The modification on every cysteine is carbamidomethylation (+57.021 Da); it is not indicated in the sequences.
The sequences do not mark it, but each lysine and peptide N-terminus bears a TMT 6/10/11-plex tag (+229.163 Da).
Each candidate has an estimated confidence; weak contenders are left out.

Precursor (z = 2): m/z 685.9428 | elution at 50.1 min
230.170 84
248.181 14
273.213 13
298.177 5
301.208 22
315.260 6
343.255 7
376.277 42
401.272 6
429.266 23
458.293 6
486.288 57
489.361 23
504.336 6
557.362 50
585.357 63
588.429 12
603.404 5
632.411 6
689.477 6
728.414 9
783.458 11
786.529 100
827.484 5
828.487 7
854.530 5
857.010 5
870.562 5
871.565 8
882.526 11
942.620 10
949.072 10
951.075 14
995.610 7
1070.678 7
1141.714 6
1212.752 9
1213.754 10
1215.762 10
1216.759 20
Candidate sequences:
1. AQGVPTVLK [99%]
Modified residues: only the fixed ones | Error: +0.9 ppm | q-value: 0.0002 | Neutral mass: 1369.871 Da
Annotation:
230.170 84 cleaved tag
248.181 14 unknown
273.213 13 a1
298.177 5 internal VPT
301.208 22 b1
315.260 6 unknown
343.255 7 unknown
376.277 42 y1
401.272 6 a2
429.266 23 b2
458.293 6 a3
486.288 57 b3
489.361 23 y2
504.336 6 unknown
557.362 50 a4
585.357 63 b4
588.429 12 y3
603.404 5 unknown
632.411 6 unknown
689.477 6 y4
728.414 9 unknown
783.458 11 b6
786.529 100 y5
827.484 5 unknown
828.487 7 unknown
854.530 5 a7
857.010 5 unknown
870.562 5 unknown
871.565 8 unknown
882.526 11 b7
942.620 10 y7
949.072 10 unknown
951.075 14 unknown
995.610 7 b8
1070.678 7 y8
1141.714 6 unknown
1212.752 9 unknown
1213.754 10 unknown
1215.762 10 unknown
1216.759 20 unknown
Apparently also in the isolation window: LQEQVLSRPAVVQK (3+, m/z 685.09): 504.34 [y2] | 603.40 [y3] | 728.41 [b4] | 827.48 [b5] | 870.56 [y6]

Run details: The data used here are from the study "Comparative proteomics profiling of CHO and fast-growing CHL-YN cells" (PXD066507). The sample under study is from Cricetulus griseus. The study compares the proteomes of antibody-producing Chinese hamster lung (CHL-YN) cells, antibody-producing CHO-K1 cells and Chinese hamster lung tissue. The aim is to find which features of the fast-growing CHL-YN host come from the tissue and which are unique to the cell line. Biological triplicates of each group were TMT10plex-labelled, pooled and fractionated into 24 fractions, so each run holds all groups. Recorded for this sample: tmt channels: CHO-K1-IgG cells, CHL-YN-IgG cells, lung tissue (triplicates); fraction: 12. Digestion protease: trypsin. Fragmentation by HCD; spectra measured on Orbitrap Fusion Lumos.